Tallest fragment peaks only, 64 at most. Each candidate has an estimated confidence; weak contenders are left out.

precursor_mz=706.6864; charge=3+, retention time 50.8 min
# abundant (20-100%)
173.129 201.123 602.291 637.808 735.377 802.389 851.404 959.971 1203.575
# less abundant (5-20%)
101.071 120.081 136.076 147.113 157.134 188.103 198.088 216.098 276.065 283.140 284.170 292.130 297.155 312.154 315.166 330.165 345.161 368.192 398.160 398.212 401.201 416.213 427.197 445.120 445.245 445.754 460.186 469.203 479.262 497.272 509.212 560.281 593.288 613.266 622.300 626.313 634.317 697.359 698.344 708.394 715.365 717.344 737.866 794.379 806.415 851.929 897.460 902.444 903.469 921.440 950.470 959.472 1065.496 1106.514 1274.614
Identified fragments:
- 147.11: y1
- 284.17: y2
- 735.38: y7
- 368.19: y7(2+)
- 806.42: y8
- 921.44: y9
- 1106.51: y12
- 1203.58: y13
- 602.29: y13(2+)
- 1274.61: y14
- 637.81: y14(2+)
- 737.87: y16(2+)
- 802.39: y17(2+)
- 851.93: y18(2+)
- 902.44: y19(2+)
- 959.47: y20(2+)
- 201.12: b2
- 315.17: b3
- 416.21: b4
- 593.29: y13-18(2+)
- 950.47: y20-18(2+)
- 297.16: b3-18
- 497.27: b5-18
- 626.31: b6-18
- 897.46: b9-18
- 173.13: a2
- 188.10: NT-28 internal
- 198.09: NT-18 internal
- 216.10: NT internal
- 283.14: APGG internal
- 312.15: TVE-18 internal
- 330.17: TVE internal
- 401.20: ESLA internal
- 469.20: PGGADA internal
- 959.97: y20(2+)+i
Rank 1: TVNTVESLAPGGADAPGPAEHK
Confidence: 0.99
Not ruled out: n/a
Bond coverage: 13 of 21
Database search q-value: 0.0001
From protein: ubiquitinyl hydrolase 1 (Otud7a, A0ABK0LYK0)
Position in protein: 837-858
Residues the ladder does not order: T1-V2, S7-L8, G11-A13, P16-E20

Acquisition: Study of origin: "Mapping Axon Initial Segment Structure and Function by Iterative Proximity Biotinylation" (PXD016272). The sample was sourced from Rattus norvegicus. The sample: strain: Sprague-Dawley; material: primary hippocampal neurons; extract: streptavidin pull-down of biotinylated proteins. Digested with trypsin. The method of fragmentation was HCD.